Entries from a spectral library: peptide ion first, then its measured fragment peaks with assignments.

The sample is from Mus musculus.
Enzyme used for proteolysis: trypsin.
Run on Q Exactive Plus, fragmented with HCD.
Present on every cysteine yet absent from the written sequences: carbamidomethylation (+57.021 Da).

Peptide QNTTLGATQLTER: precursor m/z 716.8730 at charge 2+
101.071/15 (a1)
110.072/14
120.081/7
129.066/10
129.102/40
130.086/9
136.076/35
147.113/15
159.091/14
175.119/28 (y1)
183.149/14
190.053/13
197.128/7
198.088/8
200.102/21
211.143/9
215.139/9
225.098/11 (b2-H2O)
226.083/10 (b2-NH3)
235.144/31
243.108/17 (b2)
249.159/9
260.197/13
263.139/36
326.141/8 (b3-H2O)
327.130/8 (b3-NH3)
328.161/8
346.209/8
375.231/7
392.157/18
405.211/9 (y3)
410.165/24
458.260/7
500.754/10
538.259/10
611.340/23
651.337/9
652.298/8
657.821/7
660.344/15
666.242/7
666.339/11
675.342/20
698.860/9
699.350/13
707.869/25 (parent-H2O^2)
747.401/22 (y6)
818.438/12 (y7)
842.408/8
875.457/100 (y8)
885.495/17
892.427/12
893.440/17
988.547/31 (y9)
999.499/10
1000.501/19
1055.498/9
1056.505/21
1058.484/7
1089.591/22 (y10)
1124.628/9
1169.584/9
1190.639/22 (y11)
1221.674/21
Conf.: high, 99%